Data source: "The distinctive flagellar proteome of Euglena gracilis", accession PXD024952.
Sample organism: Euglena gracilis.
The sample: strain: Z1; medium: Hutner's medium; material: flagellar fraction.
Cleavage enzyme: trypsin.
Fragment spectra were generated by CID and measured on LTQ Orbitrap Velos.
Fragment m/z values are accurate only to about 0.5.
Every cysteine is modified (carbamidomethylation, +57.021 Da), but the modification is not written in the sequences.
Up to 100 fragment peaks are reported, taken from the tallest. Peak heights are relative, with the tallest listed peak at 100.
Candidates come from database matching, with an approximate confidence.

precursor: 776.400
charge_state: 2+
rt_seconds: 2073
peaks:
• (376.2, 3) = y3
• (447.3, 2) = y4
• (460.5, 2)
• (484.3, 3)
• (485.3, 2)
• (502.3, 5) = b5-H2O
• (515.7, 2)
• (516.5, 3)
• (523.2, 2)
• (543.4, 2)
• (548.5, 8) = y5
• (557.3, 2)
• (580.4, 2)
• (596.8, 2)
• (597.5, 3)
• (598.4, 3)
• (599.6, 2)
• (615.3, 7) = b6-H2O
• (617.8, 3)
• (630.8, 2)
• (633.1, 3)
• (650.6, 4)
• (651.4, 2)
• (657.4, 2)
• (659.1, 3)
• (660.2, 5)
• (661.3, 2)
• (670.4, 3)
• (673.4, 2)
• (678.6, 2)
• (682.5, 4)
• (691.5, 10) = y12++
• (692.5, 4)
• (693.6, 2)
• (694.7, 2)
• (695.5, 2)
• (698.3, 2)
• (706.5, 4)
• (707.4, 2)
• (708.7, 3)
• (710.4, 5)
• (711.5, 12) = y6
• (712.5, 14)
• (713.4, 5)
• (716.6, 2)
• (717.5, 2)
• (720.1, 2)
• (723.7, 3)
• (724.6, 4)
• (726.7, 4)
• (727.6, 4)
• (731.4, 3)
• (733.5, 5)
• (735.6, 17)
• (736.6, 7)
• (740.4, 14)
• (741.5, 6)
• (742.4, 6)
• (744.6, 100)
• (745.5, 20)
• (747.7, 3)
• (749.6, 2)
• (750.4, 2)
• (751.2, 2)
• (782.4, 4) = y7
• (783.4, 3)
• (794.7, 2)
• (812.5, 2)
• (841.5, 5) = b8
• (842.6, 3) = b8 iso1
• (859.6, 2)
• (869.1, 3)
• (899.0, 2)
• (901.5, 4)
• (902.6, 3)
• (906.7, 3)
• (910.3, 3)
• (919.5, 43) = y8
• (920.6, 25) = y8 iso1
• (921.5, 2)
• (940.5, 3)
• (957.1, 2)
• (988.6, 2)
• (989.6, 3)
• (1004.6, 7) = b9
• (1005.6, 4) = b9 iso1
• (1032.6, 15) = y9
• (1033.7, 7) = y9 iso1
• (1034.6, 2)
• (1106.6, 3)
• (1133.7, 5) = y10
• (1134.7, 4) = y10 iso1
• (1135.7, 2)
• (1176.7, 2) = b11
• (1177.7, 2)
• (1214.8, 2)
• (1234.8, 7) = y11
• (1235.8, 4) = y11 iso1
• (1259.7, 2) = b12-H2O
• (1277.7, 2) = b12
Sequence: GLM[Oxidation]TTIHAYTATQK
Match confidence: 99%
Modified residues: oxidation on M3 | Molecular formula: C67H110N18O22S | Monoisotopic mass: 1550.7763 Da | Cleavages seen: 11 of 13 | Source protein: Glyceraldehyde-3-phosphate dehydrogenase (gapC, Q43311) | Protein positions: 188-201 | Order not fixed by the main ion series: G1-L2, Q13-K14